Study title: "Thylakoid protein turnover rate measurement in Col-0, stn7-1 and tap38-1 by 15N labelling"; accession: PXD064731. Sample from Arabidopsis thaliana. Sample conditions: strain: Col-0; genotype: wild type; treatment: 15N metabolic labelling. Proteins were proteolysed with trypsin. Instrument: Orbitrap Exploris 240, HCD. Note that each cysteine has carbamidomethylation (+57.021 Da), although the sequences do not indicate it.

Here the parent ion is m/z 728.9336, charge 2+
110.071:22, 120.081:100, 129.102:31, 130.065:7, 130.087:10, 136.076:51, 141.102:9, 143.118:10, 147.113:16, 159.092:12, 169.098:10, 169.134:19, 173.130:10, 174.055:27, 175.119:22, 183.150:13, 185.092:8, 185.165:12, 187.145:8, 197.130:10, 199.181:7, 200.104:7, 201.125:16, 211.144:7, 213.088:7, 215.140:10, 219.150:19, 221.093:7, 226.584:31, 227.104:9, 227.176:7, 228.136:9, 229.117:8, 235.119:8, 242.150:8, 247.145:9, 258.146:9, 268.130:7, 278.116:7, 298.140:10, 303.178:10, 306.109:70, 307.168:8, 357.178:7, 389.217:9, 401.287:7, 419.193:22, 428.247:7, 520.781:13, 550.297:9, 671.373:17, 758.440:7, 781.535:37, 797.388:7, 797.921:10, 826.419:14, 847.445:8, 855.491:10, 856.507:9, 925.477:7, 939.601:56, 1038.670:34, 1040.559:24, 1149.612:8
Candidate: SW(+31.99)IVGTPLGIIIR (0.90)
Mods: dioxidation on W2 | Formula: C68H113N17O18 | Calculated monoisotopic mass: 1455.8449 Da | Precursor error: +5.3 ppm | Explained intensity: 28% | Cleavages seen: 6 of 12 | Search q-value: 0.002 | Measured neutral mass: 1455.853 Da | Residues whose order the peaks leave open: S1-W2, G5-T6, P7-I10
Fragment annotation:
| m/z | ion |
|---|---|
| 159.092 | imm. W |
| 175.119 | y1 |
| 258.146 | internal VGT |
| 278.116 | a2 |
| 306.109 | b2 |
| 401.287 | y3 |
| 419.193 | b3 |
| 781.535 | y7 |
| 925.477 | b9-H2O |
| 939.601 | y9 |
| 1038.670 | y10 |